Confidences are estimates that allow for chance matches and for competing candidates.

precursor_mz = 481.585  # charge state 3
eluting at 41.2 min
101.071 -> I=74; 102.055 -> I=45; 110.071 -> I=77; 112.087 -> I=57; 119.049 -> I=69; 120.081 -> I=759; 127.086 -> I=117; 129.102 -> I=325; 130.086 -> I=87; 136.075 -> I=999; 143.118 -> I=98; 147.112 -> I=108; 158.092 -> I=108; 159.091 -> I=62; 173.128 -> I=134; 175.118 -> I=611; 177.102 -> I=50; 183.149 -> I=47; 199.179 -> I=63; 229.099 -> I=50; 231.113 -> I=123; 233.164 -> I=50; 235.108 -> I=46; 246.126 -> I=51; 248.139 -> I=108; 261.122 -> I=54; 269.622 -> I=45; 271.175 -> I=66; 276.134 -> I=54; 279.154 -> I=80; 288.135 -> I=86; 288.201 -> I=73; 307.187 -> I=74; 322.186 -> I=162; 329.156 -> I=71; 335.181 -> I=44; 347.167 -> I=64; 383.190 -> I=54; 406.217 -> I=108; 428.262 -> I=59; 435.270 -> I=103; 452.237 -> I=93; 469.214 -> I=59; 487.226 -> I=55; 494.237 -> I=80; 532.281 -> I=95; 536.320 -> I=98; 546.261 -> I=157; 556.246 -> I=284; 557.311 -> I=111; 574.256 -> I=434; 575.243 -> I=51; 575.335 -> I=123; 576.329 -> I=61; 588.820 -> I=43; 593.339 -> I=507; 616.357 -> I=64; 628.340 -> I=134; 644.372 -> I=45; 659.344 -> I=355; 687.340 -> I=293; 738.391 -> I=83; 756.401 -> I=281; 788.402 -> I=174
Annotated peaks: 175.12 (y1) | 288.20 (y2) | 435.27 (y3) | 536.32 (y4) | 593.34 (y5) | 756.40 (y6) | 329.16 (b3) | 487.23 (b5) | 574.26 (b6) | 687.34 (b7) | 158.09 (y1-NH3) | 271.18 (y2-NH3) | 738.39 (y6-H2O) | 469.21 (b5-H2O) | 235.11 (b5-H2O²⁺) | 556.25 (b6-H2O) | 546.26 (a6) | 659.34 (a7) | 112.09 (imm. R-NH3) | 120.08 (imm. F) | 136.08 (imm. Y)
Possible peptides:
  RGDGTSLYGTFIR - 99%
Modified residues: none
Elemental formula: C63H99N19O20
Intensity explained: 60%
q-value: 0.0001
Stretches of unproven order: R1-D3, G4-T5

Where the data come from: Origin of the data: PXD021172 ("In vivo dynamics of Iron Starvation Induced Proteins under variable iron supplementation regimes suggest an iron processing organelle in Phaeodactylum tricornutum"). Sample from Phaeodactylum tricornutum. Sample details: material: cells. Enzymatic digestion was performed using trypsin. The data come from Q Exactive Plus.